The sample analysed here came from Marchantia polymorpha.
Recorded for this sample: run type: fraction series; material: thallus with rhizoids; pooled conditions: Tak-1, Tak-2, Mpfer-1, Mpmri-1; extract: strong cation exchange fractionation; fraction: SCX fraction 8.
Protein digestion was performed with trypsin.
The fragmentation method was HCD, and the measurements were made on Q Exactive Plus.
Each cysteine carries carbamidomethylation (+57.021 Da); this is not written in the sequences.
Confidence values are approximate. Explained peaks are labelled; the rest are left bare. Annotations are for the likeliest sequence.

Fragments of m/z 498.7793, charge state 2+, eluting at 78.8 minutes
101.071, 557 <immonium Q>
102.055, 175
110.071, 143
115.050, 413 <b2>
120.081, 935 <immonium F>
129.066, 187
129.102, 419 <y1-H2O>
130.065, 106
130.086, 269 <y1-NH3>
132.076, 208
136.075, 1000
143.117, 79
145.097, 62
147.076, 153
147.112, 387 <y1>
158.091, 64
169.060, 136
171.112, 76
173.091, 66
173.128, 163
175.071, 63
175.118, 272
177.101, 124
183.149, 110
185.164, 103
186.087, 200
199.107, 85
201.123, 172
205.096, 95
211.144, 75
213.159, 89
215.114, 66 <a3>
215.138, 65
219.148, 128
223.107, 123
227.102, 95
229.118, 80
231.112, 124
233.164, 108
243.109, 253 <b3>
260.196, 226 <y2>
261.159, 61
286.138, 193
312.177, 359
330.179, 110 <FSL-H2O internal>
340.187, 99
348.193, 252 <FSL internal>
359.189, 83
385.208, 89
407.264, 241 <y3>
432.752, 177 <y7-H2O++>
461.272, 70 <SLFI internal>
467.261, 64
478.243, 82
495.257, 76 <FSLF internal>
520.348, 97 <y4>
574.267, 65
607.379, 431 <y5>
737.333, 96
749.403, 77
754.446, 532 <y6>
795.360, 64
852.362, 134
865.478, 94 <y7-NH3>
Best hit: GGQFSLFIK, confident
Chemical formula: C48H73N11O12
Theoretical neutral mass: 995.5440 Da
Bond coverage: 7 of 8
Measured neutral mass: 995.544 Da